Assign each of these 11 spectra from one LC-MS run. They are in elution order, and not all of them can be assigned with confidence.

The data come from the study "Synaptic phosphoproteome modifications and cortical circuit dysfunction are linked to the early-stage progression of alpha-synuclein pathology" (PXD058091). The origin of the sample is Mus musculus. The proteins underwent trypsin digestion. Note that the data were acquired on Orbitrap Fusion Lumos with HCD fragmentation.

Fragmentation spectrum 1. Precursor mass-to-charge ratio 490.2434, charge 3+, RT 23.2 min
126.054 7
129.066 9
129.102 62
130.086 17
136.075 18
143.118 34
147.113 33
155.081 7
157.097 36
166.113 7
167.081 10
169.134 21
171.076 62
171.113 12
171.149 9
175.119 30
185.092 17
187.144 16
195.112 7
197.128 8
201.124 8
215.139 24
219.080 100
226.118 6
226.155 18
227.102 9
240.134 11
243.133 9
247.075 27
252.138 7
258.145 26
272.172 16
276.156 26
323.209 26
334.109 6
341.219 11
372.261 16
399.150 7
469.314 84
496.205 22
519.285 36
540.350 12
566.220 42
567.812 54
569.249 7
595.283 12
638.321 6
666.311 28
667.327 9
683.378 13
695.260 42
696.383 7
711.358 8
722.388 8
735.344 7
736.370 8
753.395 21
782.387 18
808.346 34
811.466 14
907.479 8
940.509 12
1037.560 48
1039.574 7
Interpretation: DMSPPEGDVAPPKK with an M+1 precursor (99%)
Explained intensity: 43%
Source protein: Capping protein inhibiting regulator of actin like (Cracdl, E9Q3M9)
Neutral mass: 1467.708 Da (M+1 peak)
Assignments: y1-H2O at 129.102, y1-NH3 at 130.086, y1 at 147.113, a2 at 219.080, b2 at 247.075, PPK internal at 323.209, b3 at 334.109, y3 at 372.261, PEGD internal at 399.150, y4 at 469.314, PPEGD internal at 496.205, y10++ at 519.285, y5 at 540.350, y11++ at 567.812, y8 at 811.466, y9 at 940.509, y10 at 1037.560

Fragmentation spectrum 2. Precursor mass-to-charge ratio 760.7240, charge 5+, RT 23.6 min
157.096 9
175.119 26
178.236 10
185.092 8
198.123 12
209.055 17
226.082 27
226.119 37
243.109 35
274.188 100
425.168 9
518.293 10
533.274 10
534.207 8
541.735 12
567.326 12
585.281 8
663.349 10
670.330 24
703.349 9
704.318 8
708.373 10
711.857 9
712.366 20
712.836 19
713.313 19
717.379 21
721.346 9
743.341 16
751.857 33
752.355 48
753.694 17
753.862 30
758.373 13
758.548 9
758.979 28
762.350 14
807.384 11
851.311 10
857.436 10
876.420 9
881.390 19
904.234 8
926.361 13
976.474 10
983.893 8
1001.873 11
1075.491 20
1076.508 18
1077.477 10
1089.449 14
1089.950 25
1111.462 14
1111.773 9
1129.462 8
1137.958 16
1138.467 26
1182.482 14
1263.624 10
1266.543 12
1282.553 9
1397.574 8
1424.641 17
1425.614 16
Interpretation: NQPQLC(cam)AGHTC(cam)GLSPPDDC(cam)EHPHDHMHHGSDVR with an M+1 precursor (90%)
Explained intensity: 38%
Source protein: Disks large-associated protein 2 (Dlgap2, Q8BJ42)
Neutral mass: 3798.584 Da (M+1 peak)
Assignments: y1 at 175.119, b2-NH3 at 226.082, b2 at 243.109, y2 at 274.188, PPDD internal at 425.168, y5 at 533.274, y6 at 670.330, y19+++ at 758.979, y7 at 807.384, y9 at 1075.491, y18++ at 1089.449, y18++ M+1 at 1089.950, y19-NH3++ at 1129.462, y19++ at 1137.958, y19++ M+1 at 1138.467, y22++ at 1266.543, y12 at 1424.641

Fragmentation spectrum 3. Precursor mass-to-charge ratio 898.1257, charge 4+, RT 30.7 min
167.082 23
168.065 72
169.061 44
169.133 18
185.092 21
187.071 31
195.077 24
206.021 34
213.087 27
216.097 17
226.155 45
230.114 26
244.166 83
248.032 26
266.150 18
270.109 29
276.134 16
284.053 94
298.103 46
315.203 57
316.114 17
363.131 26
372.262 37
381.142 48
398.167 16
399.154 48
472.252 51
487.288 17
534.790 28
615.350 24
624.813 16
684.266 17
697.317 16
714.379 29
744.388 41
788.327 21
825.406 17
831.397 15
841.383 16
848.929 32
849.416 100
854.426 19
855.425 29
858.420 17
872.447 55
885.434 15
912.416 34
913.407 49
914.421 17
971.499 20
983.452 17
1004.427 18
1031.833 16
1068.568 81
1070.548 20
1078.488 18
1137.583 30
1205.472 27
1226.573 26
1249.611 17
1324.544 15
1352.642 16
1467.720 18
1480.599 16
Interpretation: EGETQSGTFEHESQSDFQNSQS(ph)PVQEQDKPK with an M+1 precursor (35%); alternatively EGETQS(ph)GTFEHESQSDFQN(deam)SQSPVQEQDKPK (15%); alternatively EGETQSGTFEHES(ph)QSDFQNSQSPVQEQDKPK with an M+1 precursor (5%); alternatively EGETQSGTFEHESQS(ph)DFQNSQSPVQEQDKPK with an M+1 precursor (5%)
Neutral mass: 3588.474 Da (M+1 peak)
Assignments, assuming the first: b2-H2O at 169.061, b2 at 187.071, y2-H2O at 226.155, y2 at 244.166, b3-H2O at 298.103, b3 at 316.114, y3 at 372.262, b4-H2O at 399.154, y4 at 487.288, y9++ at 534.790, y5 at 615.350, PVQEQD internal at 697.317, y6 at 744.388, y7-NH3 at 855.425, y7 at 872.447, y9 at 1068.568, y10-H3PO4 at 1137.583

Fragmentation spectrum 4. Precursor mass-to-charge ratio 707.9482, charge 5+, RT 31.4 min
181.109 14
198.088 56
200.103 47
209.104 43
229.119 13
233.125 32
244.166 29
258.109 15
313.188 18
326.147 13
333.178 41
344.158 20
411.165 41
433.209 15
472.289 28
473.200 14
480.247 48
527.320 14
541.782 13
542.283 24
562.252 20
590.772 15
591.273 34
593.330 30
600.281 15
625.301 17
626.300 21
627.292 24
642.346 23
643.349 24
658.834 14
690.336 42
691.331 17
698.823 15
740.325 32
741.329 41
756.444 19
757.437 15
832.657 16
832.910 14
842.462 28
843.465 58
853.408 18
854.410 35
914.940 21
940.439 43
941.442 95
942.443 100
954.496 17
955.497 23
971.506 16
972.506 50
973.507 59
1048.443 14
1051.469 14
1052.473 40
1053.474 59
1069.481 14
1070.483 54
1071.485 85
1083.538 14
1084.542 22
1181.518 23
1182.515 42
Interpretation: HAPGVSKEDAEEQTVKPGPEEAM(ox)SEEGKVPLSR with an M+1 precursor (40%); alternatively HAPGVSKEDAEEQTVKP(ox)GPEEAMSEEGKVPLSR with an M+1 precursor (10%)
Too few site-determining ions to place the modification firmly.
Neutral mass: 3534.705 Da (M+1 peak)
Assignments, assuming the first: a2 at 181.109, b2 at 209.104, y4 at 472.289, y10-H2O++ at 542.283, b14++ at 740.325, y17++ at 914.940, y10-NH3 at 1084.542

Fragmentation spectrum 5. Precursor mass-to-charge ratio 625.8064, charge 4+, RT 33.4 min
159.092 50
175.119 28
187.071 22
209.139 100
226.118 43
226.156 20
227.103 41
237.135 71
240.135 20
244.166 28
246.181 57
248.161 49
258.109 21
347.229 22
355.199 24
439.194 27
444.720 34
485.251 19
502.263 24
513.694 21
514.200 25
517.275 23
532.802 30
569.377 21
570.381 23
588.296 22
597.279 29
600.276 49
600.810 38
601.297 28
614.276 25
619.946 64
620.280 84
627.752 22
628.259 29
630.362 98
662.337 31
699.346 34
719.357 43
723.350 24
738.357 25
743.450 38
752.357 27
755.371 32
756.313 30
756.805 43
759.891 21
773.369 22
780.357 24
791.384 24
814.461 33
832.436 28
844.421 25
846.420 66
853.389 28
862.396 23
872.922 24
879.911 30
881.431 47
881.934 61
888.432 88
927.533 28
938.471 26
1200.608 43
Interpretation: HVSDWLDETNKGTKPEGETEVK with an M+1 precursor (75%); alternatively HVSDWLDETN(deam)KGTKPEGETEVK (15%)
Either deamidation, or the instrument picked a heavier isotope.
Source protein: Spermatid perinuclear RNA-binding protein (Strbp, Q91WM1)
Neutral mass: 2499.196 Da (M+1 peak)
Assignments, assuming the first: W immonium at 159.092, a2 at 209.139, b2 at 237.135, y2 at 246.181, KPE internal at 355.199, b4 at 439.194, y8++ at 444.720, y6 at 662.337, b6 at 738.357, y7-H2O at 773.369, y7 at 791.384, b7 at 853.389, y16-NH3++ at 872.922, y16++ at 881.431, y16++ M+1 at 881.934, y8 at 888.432

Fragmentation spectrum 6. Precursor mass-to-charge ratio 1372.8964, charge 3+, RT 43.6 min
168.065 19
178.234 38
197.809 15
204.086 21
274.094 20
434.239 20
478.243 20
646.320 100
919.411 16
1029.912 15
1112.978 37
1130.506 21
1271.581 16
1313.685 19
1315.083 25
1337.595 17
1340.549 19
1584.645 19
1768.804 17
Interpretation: SVSDPTSC(cam)TSSEAVS(ph)TSQPAMAAC(cam)QHQHSSTGDPDTWK with an M+1 precursor (5%); alternatively SVSDPTSC(cam)TSS(ph)EAVSTSQPAMAAC(cam)QHQHSSTGDPDTWK with an M+1 precursor (5%); alternatively SVSDPTSC(cam)TS(ph)SEAVSTSQPAMAAC(cam)QHQHSSTGDPDTWK with an M+1 precursor (5%); alternatively SVSDPTS(ph)C(cam)TSSEAVSTSQPAMAAC(cam)QHQHSSTGDPDTWK with an M+1 precursor (5%)
Too few site-determining ions to place the modification firmly.
Neutral mass: 4115.667 Da (M+1 peak)
Assignments, assuming the first: y3 at 434.239, y5 at 646.320, y8 at 919.411, y20++ at 1112.978

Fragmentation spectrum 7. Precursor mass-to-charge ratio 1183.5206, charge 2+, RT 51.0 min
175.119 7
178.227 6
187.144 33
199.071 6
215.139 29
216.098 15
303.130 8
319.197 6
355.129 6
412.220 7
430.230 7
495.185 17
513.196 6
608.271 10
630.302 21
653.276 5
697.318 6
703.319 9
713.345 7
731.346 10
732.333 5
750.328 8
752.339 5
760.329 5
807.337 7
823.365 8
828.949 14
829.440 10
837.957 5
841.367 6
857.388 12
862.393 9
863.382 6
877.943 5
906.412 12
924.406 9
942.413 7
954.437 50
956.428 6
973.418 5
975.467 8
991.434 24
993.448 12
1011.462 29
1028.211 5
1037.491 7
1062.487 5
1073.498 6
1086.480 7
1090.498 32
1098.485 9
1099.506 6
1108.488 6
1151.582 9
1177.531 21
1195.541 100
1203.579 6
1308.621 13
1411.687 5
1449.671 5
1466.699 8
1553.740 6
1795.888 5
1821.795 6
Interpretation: TLSQS(ph)SESGTLPSGPPGHTMEVS (50%); alternatively TLSQSS(ph)ESGTLPSGPPGHTMEVS (40%)
Too few site-determining ions to place the modification firmly.
Source protein: Protein NDRG2 (Ndrg2, Q9QYG0)
Neutral mass: 2365.027 Da
Assignments, assuming the first: a2 at 187.144, b2 at 215.139, SQ internal at 216.098, b4-H2O at 412.220, b4 at 430.230, PGHTME internal at 653.276, y6 at 703.319, y7 at 760.329, y8 at 857.388, b19-H2O++ at 942.413, y9 at 954.437, y10-H2O at 993.448, y10 at 1011.462, b11-H3PO4 at 1073.498, y11 at 1098.485, y12-H2O at 1177.531, y12 at 1195.541, y13 at 1308.621, b15-H3PO4 at 1411.687, y15 at 1466.699, y16 at 1553.740

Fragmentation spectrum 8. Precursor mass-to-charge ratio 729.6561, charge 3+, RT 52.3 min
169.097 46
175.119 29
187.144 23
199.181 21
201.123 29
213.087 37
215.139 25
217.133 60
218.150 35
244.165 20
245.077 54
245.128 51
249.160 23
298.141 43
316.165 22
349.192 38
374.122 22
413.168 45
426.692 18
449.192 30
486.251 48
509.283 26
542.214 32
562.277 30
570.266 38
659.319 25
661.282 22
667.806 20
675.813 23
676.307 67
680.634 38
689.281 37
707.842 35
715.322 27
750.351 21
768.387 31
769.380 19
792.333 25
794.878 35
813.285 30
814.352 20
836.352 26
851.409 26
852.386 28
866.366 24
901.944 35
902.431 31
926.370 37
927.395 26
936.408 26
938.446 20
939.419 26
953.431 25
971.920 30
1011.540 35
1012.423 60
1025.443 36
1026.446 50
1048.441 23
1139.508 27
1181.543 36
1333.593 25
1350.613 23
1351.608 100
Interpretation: FPAEDEFPDLSSHNN(deam)HMAK (65%); alternatively FPAEDEFPDLSSHN(deam)NHMAK (35%)
Too few site-determining ions to place the modification firmly.
Source protein: Creatine kinase B-type (Ckb, Q04447)
Neutral mass: 2185.946 Da
Assignments, assuming the first: PA internal at 169.097, y2-NH3 at 201.123, PD internal at 213.087, a2 at 217.133, y2 at 218.150, ED internal at 245.077, b2 at 245.128, PAE internal at 298.141, b3 at 316.165, y3 at 349.192, EDE internal at 374.122, PAED internal at 413.168, y7++ at 426.692, y4 at 486.251, b5-H2O at 542.214, y10++ at 570.266, a6 at 661.282, y12-NH3++ at 667.806, y12++ at 676.307, y18+++ at 680.634, b6 at 689.281, y6 at 715.322, y14++ at 814.352, b7 at 836.352, y7 at 852.386, y16-H2O++ at 927.395, y16++ at 936.408, y8 at 939.419, y17++ at 971.920, b18-NH3++ at 1012.423, y9 at 1026.446, b9 at 1048.441, y10 at 1139.508, y12-H2O at 1333.593, y12 at 1351.608

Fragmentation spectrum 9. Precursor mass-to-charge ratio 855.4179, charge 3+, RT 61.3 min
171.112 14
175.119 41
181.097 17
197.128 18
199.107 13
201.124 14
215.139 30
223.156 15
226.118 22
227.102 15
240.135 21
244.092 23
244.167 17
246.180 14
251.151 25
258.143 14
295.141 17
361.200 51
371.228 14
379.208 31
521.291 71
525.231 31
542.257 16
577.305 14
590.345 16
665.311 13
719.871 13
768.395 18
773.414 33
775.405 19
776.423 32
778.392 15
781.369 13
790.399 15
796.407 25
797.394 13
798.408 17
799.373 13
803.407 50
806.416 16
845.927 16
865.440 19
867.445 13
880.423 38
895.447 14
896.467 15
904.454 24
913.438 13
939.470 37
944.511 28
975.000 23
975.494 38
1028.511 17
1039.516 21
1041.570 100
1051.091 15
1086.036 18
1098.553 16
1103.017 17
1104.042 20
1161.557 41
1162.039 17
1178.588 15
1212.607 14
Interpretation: HLQPTPEPQS(ph)PTEPPAWGSSIVK with an M+1 precursor (90%); alternatively HLQPTPEPQSPT(ph)EPPAWGSSIVK with an M+1 precursor (5%)
Too few site-determining ions to place the modification firmly.
Explained intensity: 36%
Source protein: DENN domain-containing protein 4C (Dennd4c, A6H8H2)
Neutral mass: 2563.232 Da (M+1 peak)
Assignments, assuming the first: y4-NH3++ at 215.139, a2 at 223.156, y2 at 246.180, b2 at 251.151, b3-H2O at 361.200, b3 at 379.208, y10++ at 521.291, b5 at 577.305, y6 at 590.345, a7 at 775.405, y7 at 776.423, b7 at 803.407, y17-H3PO4++ at 896.467, y9 at 944.511, b9 at 1028.511, y10 at 1041.570

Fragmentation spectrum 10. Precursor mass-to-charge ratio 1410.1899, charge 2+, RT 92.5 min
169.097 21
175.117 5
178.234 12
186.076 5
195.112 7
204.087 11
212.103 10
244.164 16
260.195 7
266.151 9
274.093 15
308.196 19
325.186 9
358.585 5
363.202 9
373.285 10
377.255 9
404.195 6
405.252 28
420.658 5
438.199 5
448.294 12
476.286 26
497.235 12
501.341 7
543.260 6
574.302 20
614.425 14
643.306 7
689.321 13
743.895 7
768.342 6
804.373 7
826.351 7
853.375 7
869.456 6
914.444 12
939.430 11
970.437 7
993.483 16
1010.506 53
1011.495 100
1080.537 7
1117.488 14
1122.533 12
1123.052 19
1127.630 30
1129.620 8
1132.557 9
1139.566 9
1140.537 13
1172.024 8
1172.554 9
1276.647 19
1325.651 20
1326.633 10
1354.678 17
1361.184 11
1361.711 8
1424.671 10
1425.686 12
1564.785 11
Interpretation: APPPLPPVYSMETET(ph)PTAEDIQLLK with an M+2 precursor (55%); alternatively APPPLPPVYSMET(ph)ETPTAEDIQLLK with an M+2 precursor (15%); alternatively APPPLPPVY(ph)SMETETPTAEDIQLLK with an M+2 precursor (10%); alternatively APPPLPPVYS(ph)METETPTAEDIQLLK with an M+2 precursor (10%)
Too few site-determining ions to place the modification firmly.
Source protein: Serine/threonine-protein phosphatase 2A 56 kDa regulatory subunit (Ppp2r5d, Q7TNL5)
Neutral mass: 2818.365 Da (M+2 peak)
Assignments, assuming the first: b2 at 169.097, y2 at 260.195, b3 at 266.151, b4 at 363.202, y3 at 373.285, a5 at 448.294, b5 at 476.286, y4 at 501.341, y5 at 614.425, y10 at 1127.630

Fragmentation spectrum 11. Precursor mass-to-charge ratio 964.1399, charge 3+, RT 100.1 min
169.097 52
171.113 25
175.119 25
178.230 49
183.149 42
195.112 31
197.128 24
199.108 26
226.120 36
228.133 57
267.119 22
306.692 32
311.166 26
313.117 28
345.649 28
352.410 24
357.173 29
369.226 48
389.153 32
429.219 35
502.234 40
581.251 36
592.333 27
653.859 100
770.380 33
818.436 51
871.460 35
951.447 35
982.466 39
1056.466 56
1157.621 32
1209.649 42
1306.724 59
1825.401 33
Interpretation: SDWLIVFS(ph)PDTELPPTGSLGGSLAPPR with an M+1 precursor (55%)
Neutral mass: 2889.398 Da (M+1 peak)
Assignments: y1 at 175.119, LGG internal at 228.133, y3 at 369.226, b3 at 389.153, b4 at 502.234, y14++ at 653.859, y13 at 1209.649, y14 at 1306.724